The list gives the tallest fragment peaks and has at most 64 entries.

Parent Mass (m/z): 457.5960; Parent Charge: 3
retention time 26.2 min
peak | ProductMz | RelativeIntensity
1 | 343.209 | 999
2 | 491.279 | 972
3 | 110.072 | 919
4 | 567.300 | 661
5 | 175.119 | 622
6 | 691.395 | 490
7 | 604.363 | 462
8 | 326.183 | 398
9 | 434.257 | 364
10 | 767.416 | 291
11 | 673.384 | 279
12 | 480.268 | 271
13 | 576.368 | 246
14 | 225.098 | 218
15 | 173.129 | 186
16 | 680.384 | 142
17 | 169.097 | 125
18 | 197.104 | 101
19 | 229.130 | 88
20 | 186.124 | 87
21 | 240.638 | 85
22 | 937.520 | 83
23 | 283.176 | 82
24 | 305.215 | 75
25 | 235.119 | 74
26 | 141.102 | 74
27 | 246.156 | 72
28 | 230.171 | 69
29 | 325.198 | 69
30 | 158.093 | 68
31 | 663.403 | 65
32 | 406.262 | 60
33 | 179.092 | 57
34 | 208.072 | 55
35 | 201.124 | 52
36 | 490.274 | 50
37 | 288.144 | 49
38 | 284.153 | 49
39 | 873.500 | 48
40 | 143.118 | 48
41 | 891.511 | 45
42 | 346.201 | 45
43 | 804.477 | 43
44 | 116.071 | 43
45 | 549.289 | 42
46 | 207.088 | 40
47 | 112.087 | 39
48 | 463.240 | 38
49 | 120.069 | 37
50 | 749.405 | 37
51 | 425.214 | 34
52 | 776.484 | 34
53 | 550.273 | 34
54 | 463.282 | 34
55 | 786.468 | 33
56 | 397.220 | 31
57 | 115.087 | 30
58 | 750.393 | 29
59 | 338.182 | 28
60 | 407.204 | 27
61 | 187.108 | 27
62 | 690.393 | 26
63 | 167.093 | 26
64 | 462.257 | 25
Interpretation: [TMTpro]-EGISISHPAR - 99%
Mods: a TMTpro tag on the N-terminus; Formula: C53[13C]7H100N16[15N]2O18; Theoretical neutral mass: 1369.7639 Da; Matched intensity: 92%; Cleavages seen: 9 of 9; Observed mass: 1369.766 Da
Labelled peaks: 175.119: y1 | 246.156: y2 | 343.209: y3 | 480.268: y4 | 240.638: y4(2+) | 567.300: y5 | 284.153: y5(2+) | 680.384: y6 | 767.416: y7 | 937.520: y9 | 434.257: b1 | 491.279: b2 | 604.363: b3 | 691.395: b4 | 804.477: b5 | 891.511: b6 | 158.093: y1-17 | 229.130: y2-17 | 325.198: y3-18 | 326.183: y3-17 | 462.257: y4-18 | 463.240: y4-17 | 549.289: y5-18 | 550.273: y5-17 | 749.405: y7-18 | 750.393: y7-17 | 673.384: b4-18 | 786.468: b5-18 | 873.500: b6-18 | 406.262: a1 | 463.282: a2 | 576.368: a3 | 663.403: a4 | 776.484: a5 | 141.102: int PA-28 | 169.097: int PA | 173.129: int IS-28 | 197.104: int SH-28 | 201.124: int IS | 207.088: int SH-18 | 225.098: int SH | 235.119: int HP | 338.182: int ISH | 425.214: int SISH | 110.072: Imm-H | 112.087: Imm-R-17 | 305.215: cleaved tag

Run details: Origin (species): Arabidopsis thaliana. Conditions of this sample: material: seedlings; medium: MS solid medium. Peptides were generated by digestion with trypsin. Spectra were acquired by HCD fragmentation; the instrument was Q Exactive HF.